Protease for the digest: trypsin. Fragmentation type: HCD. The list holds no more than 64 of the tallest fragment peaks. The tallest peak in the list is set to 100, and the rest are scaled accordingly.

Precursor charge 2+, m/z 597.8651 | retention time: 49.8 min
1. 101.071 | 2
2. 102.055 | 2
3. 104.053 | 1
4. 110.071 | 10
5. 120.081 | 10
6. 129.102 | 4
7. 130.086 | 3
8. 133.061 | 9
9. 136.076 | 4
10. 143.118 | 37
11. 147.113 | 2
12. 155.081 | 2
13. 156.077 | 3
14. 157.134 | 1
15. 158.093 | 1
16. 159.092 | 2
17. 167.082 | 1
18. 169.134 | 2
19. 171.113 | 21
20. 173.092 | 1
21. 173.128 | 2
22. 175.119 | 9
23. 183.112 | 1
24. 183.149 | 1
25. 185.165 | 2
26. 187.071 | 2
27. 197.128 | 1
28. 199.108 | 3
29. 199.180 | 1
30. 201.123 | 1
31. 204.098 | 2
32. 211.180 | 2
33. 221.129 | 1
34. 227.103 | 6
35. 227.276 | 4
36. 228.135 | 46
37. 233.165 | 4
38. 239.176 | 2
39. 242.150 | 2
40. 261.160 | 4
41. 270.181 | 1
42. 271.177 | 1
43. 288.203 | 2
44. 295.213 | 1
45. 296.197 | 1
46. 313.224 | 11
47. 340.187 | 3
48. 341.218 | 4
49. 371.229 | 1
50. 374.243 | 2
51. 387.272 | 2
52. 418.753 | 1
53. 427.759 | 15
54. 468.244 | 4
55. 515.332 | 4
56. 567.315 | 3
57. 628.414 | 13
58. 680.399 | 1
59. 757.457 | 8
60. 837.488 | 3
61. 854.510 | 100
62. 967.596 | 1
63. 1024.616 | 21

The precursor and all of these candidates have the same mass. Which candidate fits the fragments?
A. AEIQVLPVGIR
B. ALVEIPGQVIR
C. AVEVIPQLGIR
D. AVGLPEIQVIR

AVGLPEIQVIR, option D. b and y ions that find a matching peak: 3 for A, 5 for B, 4 for C and 15 for D.

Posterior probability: 0.99
Peaks accounted for: 101.071: imm Q | 102.055: imm E | 143.118: a2+ | 158.093: y1-NH3+ | 171.113: b2+ | 175.119: y1+ | 199.108: internal-PE-CO | 227.103: internal-PE | 228.135: b3+ | 242.150: internal-IQ | 270.181: internal-VGL | 271.177: y2-NH3+ | 288.203: y2+ | 313.224: a4+ | 340.187: internal-LPE | 341.218: b4+ | 387.272: y3+ | 418.753: y7-H2O++ | 427.759: y7++ | 468.244: internal-PEIQ | 515.332: y4+ | 567.315: b6+ | 628.414: y5+ | 680.399: b7+ | 757.457: y6+ | 837.488: y7-NH3+ | 854.510: y7+ | 967.596: y8+ | 1024.616: y9+